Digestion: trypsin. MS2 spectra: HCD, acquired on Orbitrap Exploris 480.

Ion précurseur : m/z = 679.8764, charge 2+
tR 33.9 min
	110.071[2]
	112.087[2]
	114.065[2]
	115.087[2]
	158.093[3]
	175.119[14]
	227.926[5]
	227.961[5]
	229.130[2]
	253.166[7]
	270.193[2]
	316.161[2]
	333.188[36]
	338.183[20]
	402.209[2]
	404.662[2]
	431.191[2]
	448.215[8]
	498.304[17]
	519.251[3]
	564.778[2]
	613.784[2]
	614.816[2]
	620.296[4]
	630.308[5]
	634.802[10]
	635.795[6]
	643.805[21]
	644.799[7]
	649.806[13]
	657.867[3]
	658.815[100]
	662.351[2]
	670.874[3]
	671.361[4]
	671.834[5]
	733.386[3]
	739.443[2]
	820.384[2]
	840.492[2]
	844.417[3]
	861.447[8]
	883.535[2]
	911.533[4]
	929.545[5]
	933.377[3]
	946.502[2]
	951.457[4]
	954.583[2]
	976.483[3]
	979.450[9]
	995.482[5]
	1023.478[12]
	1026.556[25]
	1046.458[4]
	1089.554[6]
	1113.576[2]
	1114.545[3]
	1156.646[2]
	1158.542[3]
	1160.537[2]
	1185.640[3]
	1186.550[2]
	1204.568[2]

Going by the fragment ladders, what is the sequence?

At charge 2+, a precursor m/z of 679.8764 gives a neutral mass of 1357.738 Da.

The y-ion series, read from the C-terminus, with a start of 19.018 (water plus a proton):
y1 175.119: +156.101 = R
y3 333.188: +158.069 = maybe A + S, or G + T; order not shown
y4 448.215: +115.027 = possibly D
y5 519.251: +71.036 = A
y6 620.296: +101.045 = T
y7 733.386: +113.090 = L/I
y8 861.447: +128.061 = Q
y10 1089.554: +228.107 = maybe D + L/I, or E + V, or M + P; order not shown
Interval from the last y ion to the full peptide (MH+): 269.19 = maybe L/I + R; order not shown

b series read N-terminus first; origin at a proton (1.007):
b2 270.193: +269.186 = maybe L/I + R; order not shown
b4 498.304: +228.111 = maybe D + L/I, or E + V, or M + P; order not shown
b6 739.443: +241.139 = maybe L/I + Q; order not shown
b7 840.492: +101.049 = T
b8 911.533: +71.041 = A
b9 1026.556: +115.023 = possibly D
b10 1113.576: +87.020 = S
What remains between the final b ion and the whole peptide (MH+, less water)? 227.16 = maybe K + V; order not shown

b 1113.576 plus y 175.119 differs from the neutral mass plus two protons by 71.06 = A

Putting the steps together: {269.186}{228.111}QLTA{115.023}SAR. This is not a full sequence. Each L may be isoleucine.

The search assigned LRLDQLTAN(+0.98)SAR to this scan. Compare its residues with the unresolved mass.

269.186: LR, 269.185 by calculation
228.111: LD, 228.111 by calculation
115.023: N(+0.98), 115.027 by calculation
The whole peptide comes to 1357.731 Da, against 1357.738 measured.

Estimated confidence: 99%
Peaks accounted for:
| m/z | ion |
|---|---|
| 112.087 | imm R-NH3 |
| 158.093 | y1-NH3 |
| 175.119 | y1 |
| 229.130 | y2-NH3 |
| 253.166 | b2-NH3 |
| 270.193 | b2 |
| 316.161 | y3-NH3 |
| 333.188 | y3 |
| 431.191 | y4-NH3 |
| 448.215 | y4 |
| 498.304 | b4 |
| 519.251 | y5 |
| 614.816 | y11-NH3²⁺ |
| 620.296 | y6 |
| 670.874 | parent-H2O²⁺ |
| 671.361 | parent-NH3²⁺ |
| 733.386 | y7 |
| 739.443 | b6 |
| 840.492 | b7 |
| 844.417 | y8-NH3 |
| 861.447 | y8 |
| 883.535 | a8 |
| 911.533 | b8 |
| 1026.556 | b9 |
| 1089.554 | y10 |
| 1113.576 | b10 |